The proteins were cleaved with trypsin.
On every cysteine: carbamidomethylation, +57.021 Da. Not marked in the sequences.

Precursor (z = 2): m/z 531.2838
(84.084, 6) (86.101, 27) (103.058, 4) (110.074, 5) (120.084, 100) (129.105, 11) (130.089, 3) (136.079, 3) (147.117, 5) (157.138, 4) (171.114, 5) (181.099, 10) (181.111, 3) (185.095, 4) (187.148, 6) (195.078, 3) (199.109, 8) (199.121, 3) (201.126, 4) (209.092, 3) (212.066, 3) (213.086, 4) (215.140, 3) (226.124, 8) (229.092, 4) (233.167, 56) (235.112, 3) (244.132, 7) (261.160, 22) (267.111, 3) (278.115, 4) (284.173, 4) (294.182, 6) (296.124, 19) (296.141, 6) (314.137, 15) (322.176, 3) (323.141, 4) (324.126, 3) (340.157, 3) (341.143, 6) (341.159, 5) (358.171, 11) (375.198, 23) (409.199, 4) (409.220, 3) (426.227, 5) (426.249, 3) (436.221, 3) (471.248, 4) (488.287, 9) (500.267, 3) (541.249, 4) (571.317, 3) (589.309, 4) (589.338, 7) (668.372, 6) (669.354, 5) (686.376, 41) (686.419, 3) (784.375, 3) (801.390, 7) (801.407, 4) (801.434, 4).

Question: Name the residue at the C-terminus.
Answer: That is lysine (K).

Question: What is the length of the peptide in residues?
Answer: 9 residues long.

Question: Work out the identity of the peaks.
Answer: 375.198 y3, 488.287 y4, 589.338 y5, 686.376 y6, 261.160 b2, 801.407 b7, 130.089 y1-NH3, 244.132 y2-NH3, 471.248 y4-NH3, 571.317 y5-H2O, 668.372 y6-H2O, 358.171 b3-H2O, 669.354 b6-H2O, 784.375 b7-NH3, 233.167 a2, 171.114 int(PT-CO), 199.109 int(PT), 213.086 int(DP), 215.140 int(TL), 229.092 int(NN), 296.124 int(DPT-H2O), 314.137 int(DPT), 120.084 immonium F

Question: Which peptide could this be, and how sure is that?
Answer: FLDPTLNNK
Confidence: 0.99

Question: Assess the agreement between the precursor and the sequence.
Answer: Since the calculated m/z is 531.2849, the error works out to -2.1 ppm.